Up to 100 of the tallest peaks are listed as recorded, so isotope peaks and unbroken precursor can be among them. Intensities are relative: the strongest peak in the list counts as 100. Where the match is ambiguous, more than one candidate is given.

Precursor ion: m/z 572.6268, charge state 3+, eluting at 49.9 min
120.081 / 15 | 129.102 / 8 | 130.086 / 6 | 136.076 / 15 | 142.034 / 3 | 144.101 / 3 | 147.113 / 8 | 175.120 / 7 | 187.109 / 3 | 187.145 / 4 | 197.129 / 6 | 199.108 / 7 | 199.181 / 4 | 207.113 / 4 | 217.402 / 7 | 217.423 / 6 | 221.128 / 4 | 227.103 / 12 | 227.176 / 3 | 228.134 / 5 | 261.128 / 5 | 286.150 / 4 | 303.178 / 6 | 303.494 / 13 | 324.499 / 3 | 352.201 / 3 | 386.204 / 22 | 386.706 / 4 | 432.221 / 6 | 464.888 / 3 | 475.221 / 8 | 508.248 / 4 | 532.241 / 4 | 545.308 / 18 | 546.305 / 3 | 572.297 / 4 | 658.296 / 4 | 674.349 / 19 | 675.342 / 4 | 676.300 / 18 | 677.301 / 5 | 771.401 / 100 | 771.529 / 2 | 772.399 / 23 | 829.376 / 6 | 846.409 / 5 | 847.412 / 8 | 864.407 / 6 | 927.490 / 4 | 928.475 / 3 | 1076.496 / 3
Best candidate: LM[+15.9949]DVSNLGVPEIEQR
Confidence in the match: confident
Modifications: oxidation on M2; Molecular formula: C72H122N20O26S; Theoretical neutral mass: 1714.8560 Da; Error: +1.5 ppm; Bonds covered: 11 of 14; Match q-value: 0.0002; Source protein: Spectrin alpha chain (alpha-Spec, P13395); Neutral mass: 1714.859 Da
Matched peaks:
175.12 → y1
187.11 → int VS
197.13 → b2-CH4SO
199.11 → int PE-CO
227.10 → int PE
228.13 → int NL
261.13 → b2
286.15 → y2-NH3
303.18 → y2
386.20 → y6++
386.71 → y6++ isotope
432.22 → y3
475.22 → b4
545.31 → y4
658.30 → b6-H2O
674.35 → y5
676.30 → b6
677.30 → b6 isotope
771.40 → y6
772.40 → y6 isotope
829.38 → b8-NH3
846.41 → b8
927.49 → y8

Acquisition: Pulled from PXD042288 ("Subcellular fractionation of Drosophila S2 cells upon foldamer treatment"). The biological source of the sample is Drosophila melanogaster. Sample details: material: cultured cells; medium: Schneider's Drosophila medium; time: 48 h. Digestion: trypsin. Acquisition details: instrument Q Exactive HF, fragmentation HCD.